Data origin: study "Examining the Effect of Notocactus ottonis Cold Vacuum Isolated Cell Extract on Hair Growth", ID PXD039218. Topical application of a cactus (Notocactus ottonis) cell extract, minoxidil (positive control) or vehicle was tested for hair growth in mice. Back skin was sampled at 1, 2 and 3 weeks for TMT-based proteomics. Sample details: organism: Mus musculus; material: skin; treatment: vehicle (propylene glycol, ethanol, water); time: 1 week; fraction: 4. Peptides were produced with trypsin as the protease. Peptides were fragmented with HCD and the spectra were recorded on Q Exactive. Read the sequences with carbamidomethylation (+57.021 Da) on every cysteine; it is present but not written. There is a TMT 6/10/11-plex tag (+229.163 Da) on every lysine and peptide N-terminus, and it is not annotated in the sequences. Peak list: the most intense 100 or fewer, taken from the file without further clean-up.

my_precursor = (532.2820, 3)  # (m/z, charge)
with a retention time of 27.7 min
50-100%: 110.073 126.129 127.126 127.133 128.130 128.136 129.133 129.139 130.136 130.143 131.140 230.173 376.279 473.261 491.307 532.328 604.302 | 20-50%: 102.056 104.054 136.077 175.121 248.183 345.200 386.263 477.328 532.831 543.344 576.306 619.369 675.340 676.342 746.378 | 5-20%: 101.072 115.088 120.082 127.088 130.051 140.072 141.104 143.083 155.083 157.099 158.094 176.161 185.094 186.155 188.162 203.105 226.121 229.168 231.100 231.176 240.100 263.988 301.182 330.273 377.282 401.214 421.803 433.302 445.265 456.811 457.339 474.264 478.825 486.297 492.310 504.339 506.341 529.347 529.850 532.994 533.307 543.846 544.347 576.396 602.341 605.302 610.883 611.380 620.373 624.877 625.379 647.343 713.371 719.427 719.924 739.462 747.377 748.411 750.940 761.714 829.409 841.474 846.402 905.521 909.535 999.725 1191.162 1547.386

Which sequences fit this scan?
DQMAATEQDK (0.99)

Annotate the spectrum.
101.072 Imm-Q, 102.056 Imm-E, 104.054 Imm-M, 126.129 tag reporter, 127.126 tag reporter, 127.133 tag reporter, 128.130 tag reporter, 128.136 tag reporter, 129.133 tag reporter, 129.139 tag reporter, 130.136 tag reporter, 130.143 tag reporter, 131.140 tag reporter, 230.173 tag ion, 231.176 tag ion iso1, 301.182 y3-H2O^2+, 345.200 b1, 376.279 y1, 377.282 y1 iso1, 445.265 a2, 473.261 b2, 474.264 b2 iso1, 491.307 y2, 492.310 y2 iso1, 576.306 a3, 602.341 y3-NH3, 604.302 b3, 605.302 b3 iso1, 619.369 y3, 620.373 y3 iso1, 647.343 a4, 675.340 b4, 676.342 b4 iso1, 746.378 b5, 747.377 b5 iso1, 748.411 y4, 829.409 b6-H2O

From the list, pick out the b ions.
b1, b2, b3, b4 and b5.

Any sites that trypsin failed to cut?
No missed sites.